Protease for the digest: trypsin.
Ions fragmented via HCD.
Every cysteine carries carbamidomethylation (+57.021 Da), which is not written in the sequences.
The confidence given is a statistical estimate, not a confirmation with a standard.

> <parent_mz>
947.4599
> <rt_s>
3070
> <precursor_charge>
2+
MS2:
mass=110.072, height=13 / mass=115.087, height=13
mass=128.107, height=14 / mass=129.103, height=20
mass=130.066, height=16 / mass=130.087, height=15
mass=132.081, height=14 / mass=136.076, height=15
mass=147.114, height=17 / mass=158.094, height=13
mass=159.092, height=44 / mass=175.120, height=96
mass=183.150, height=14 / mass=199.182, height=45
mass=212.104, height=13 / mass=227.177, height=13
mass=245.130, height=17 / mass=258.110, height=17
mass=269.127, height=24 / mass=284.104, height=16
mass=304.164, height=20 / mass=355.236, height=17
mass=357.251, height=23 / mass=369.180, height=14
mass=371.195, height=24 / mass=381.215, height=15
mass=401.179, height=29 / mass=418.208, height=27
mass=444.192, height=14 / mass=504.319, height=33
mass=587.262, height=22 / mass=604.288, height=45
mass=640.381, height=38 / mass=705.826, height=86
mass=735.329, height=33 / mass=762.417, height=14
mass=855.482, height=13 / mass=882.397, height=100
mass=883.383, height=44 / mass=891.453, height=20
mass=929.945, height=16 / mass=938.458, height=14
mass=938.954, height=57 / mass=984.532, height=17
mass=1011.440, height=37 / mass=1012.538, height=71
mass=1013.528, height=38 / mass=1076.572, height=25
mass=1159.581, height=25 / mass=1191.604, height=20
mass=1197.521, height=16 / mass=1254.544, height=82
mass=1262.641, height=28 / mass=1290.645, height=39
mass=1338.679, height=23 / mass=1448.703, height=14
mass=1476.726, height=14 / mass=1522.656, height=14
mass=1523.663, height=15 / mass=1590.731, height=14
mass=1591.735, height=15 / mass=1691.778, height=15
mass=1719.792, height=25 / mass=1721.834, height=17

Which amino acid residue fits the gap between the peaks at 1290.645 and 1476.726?
The difference is 186.081, which corresponds to tryptophan (W), residue mass 186.079.

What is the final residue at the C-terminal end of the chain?
R = arginine.

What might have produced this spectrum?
{"LIQERGWEFMWNER": "99%"}

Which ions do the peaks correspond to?
- y1-17, 158.094
- imm. W, 159.092
- y1, 175.120
- a2, 199.182
- b2, 227.177
- internal QE, 258.110
- y2, 304.164
- b3, 355.236
- internal IQE, 371.195
- y3-17, 401.179
- y3, 418.208
- y4-17, 587.262
- y4, 604.288
- b5, 640.381
- y10^2, 705.826
- y5, 735.329
- y6, 882.397
- prec-18^2, 938.458
- prec-17^2, 938.954
- y7, 1011.440
- y8, 1197.521
- y9, 1254.544
- a10, 1262.641
- b10, 1290.645
- b11, 1476.726
- y11-17, 1522.656
- y11-17 iso1, 1523.663
- b13, 1719.792